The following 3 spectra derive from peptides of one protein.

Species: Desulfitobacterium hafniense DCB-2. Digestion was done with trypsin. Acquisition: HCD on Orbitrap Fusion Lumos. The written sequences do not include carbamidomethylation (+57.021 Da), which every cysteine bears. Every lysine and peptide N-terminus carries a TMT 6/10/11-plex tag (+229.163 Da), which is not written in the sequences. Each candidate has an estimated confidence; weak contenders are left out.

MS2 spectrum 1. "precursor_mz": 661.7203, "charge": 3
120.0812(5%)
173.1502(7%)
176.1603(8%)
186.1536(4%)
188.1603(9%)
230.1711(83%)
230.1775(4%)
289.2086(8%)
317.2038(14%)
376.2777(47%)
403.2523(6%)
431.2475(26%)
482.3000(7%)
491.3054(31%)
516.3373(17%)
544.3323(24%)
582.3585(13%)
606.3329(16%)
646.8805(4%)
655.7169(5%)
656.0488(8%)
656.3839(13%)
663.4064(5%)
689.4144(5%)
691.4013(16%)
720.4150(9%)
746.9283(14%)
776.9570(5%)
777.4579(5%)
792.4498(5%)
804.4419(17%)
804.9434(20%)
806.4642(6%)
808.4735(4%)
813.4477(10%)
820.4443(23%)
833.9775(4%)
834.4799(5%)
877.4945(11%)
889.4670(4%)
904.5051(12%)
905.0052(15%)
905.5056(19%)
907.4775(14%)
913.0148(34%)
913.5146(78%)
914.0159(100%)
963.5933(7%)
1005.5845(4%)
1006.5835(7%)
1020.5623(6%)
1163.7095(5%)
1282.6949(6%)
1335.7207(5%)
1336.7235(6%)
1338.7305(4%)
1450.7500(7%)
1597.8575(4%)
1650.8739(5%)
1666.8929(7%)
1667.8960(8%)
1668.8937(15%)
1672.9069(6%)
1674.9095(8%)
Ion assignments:
376.2777 → y1
491.3054 → y2
606.3329 → y3
963.5933 → y4
482.3000 → y4^2
1163.7095 → y6
582.3585 → y6^2
646.8805 → y7^2
720.4150 → y8^2
776.9570 → y9^2
833.9775 → y10^2
317.2038 → b1
431.2475 → b2
544.3323 → b3
691.4013 → b4
820.4443 → b5
907.4775 → b6
1020.5623 → b7
689.4144 → b8^2
746.9283 → b9^2
804.4419 → b10^2
889.4670 → b6-H2O
289.2086 → a1
403.2523 → a2
516.3373 → a3
663.4064 → a4
792.4498 → a5
655.7169 → precursor-H2O^3
656.0488 → precursor-NH3^3
120.0812 → imm. F
230.1711 → tag ion
656.3839 → precursor-NH3^3 M+1
777.4579 → y9^2 M+1
804.9434 → b10^2 M+1
834.4799 → y10^2 M+1
Suggested sequence: SNLFESIKDDK
Est. probability: 99%
Close rivals: nothing close

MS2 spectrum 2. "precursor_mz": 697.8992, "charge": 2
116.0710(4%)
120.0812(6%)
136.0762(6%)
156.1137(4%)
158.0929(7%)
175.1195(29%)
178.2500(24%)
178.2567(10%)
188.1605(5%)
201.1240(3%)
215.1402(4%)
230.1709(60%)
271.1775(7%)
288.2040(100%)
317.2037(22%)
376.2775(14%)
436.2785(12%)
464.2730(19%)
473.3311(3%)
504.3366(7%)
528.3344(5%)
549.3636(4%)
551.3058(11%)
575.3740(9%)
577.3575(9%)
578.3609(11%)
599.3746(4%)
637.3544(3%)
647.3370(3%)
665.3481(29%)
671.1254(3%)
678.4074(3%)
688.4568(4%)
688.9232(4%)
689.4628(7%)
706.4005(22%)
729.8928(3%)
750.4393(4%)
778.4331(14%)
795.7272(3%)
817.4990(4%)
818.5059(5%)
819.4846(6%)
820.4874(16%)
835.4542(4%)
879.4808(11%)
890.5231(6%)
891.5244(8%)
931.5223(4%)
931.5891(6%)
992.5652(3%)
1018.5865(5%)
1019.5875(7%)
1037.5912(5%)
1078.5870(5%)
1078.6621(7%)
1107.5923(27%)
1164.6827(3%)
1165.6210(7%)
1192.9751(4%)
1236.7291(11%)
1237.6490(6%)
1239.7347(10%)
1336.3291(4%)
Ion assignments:
175.1195 → y1
288.2040 → y2
931.5223 → y8
1078.5870 → y9
317.2037 → b1
464.2730 → b2
551.3058 → b3
665.3481 → b4
778.4331 → b5
879.4808 → b6
992.5652 → b7
1107.5923 → b8
158.0929 → y1-NH3
271.1775 → y2-NH3
647.3370 → b4-H2O
436.2785 → a2
637.3544 → a4
750.4393 → a5
215.1402 → internal IT
120.0812 → imm. F
230.1709 → tag ion
Suggested sequence: SFSNITLDLR
Est. probability: 99%
Close rivals: nothing close

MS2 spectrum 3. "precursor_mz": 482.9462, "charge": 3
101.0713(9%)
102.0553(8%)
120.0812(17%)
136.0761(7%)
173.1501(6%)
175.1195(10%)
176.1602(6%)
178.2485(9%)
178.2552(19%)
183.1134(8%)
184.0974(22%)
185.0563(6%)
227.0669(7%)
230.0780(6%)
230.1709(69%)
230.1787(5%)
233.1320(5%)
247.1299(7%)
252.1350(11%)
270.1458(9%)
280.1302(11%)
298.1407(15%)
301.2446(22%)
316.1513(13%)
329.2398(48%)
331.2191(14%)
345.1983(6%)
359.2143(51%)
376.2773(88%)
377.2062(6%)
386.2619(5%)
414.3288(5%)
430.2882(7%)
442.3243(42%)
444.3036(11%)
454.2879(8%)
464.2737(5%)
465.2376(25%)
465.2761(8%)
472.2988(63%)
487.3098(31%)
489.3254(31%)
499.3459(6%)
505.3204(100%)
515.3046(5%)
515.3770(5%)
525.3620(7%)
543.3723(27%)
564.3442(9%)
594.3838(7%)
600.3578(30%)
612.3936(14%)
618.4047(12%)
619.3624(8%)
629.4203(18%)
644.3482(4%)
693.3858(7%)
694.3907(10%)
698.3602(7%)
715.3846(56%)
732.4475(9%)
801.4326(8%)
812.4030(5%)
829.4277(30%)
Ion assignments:
376.2773 → y1
505.3204 → y2
618.4047 → y3
732.4475 → y4
359.2143 → b1
472.2988 → b2
600.3578 → b3
715.3846 → b4
829.4277 → b5
487.3098 → y2-H2O
454.2879 → b2-H2O
698.3602 → b4-NH3
812.4030 → b5-NH3
331.2191 → a1
444.3036 → a2
801.4326 → a5
230.0780 → internal DN
101.0713 → imm. Q
102.0553 → imm. E
230.1709 → tag ion
Suggested sequence: ELQDNIEK
Est. probability: 99%
Close rivals: nothing close

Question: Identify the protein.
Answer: ATPase AAA-type core domain-containing protein (Dhaf_4680, B8FXS6).

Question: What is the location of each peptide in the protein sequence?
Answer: SFSNITLDLR (12-21), SNLFESIKDDK (72-82), ELQDNIEK (178-185).

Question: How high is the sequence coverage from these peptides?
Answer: 6% of the protein: 29 of 458 residues.